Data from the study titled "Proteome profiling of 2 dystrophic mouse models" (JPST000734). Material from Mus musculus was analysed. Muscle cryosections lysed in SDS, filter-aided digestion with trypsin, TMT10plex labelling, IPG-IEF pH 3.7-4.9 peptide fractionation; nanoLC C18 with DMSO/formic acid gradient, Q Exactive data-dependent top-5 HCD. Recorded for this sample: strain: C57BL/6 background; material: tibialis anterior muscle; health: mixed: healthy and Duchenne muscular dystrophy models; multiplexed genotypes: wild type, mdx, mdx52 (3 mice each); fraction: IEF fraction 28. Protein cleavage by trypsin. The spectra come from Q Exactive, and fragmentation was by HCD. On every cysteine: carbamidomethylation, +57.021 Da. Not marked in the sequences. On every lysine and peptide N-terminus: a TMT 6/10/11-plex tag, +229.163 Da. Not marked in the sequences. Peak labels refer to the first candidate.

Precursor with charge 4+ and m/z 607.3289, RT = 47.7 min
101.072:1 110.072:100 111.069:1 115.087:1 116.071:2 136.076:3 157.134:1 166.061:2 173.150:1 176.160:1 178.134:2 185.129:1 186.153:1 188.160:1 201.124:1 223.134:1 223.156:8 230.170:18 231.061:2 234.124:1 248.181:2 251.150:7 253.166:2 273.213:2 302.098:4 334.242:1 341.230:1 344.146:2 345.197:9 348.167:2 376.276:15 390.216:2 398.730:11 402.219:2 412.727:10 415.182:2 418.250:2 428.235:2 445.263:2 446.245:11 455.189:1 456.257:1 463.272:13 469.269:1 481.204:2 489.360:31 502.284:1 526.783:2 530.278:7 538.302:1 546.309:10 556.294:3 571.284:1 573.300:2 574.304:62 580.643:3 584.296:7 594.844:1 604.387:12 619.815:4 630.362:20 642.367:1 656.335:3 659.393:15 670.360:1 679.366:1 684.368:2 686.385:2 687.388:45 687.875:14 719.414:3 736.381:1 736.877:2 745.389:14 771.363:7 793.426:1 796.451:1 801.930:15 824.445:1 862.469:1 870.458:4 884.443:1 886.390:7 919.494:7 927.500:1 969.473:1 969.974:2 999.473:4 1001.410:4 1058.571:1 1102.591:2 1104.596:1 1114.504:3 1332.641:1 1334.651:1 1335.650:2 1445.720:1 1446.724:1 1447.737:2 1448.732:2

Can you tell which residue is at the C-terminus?
K, that is, lysine.

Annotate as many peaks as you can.
  376.276 y1
  489.360 y2
  604.387 y3
  862.469 y5
  919.494 y6
  538.302 y7 2+
  594.844 y8 2+
  630.362 y9 2+
  687.875 y10 2+
  745.389 y11 2+
  801.930 y12 2+
  870.458 y13 2+
  580.643 y13 3+
  345.197 b1
  446.245 b2
  574.304 b3
  687.388 b4
  824.445 b5
  412.727 b5 2+
  469.269 b6 2+
  526.783 b7 2+
  584.296 b8 2+
  619.815 b9 2+
  969.473 b15 2+
  1058.571 y7-NH3
  679.366 y10-NH3 2+
  736.381 y11-H2O 2+
  736.877 y11-NH3 2+
  428.235 b2-H2O
  556.294 b3-H2O
  670.360 b4-NH3
  418.250 a2
  546.309 a3
  659.393 a4
  796.451 a5
  157.134 internal AL-CO
  185.129 internal AL
  223.156 internal LH-CO
  231.061 internal DD
  251.150 internal LH
  302.098 internal DDA
  341.230 internal ALR
  344.146 internal LDD
  415.182 internal LDDA
  456.257 internal DALR
  481.204 internal HLDD
  101.072 imm(Q)
  110.072 imm(H)
  230.170 tag ion
  969.974 b15 2+ isotope

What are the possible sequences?
DTQLHLDDALRGQ[Deamidated]EDLK
Certainty: 98%
Other possibilities: none close

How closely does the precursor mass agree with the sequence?
Theoretical m/z = 607.3286, thus error = +0.4 ppm.

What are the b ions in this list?
b1, b2, b3, b4, b5, b6, b7, b8, b9 and b15.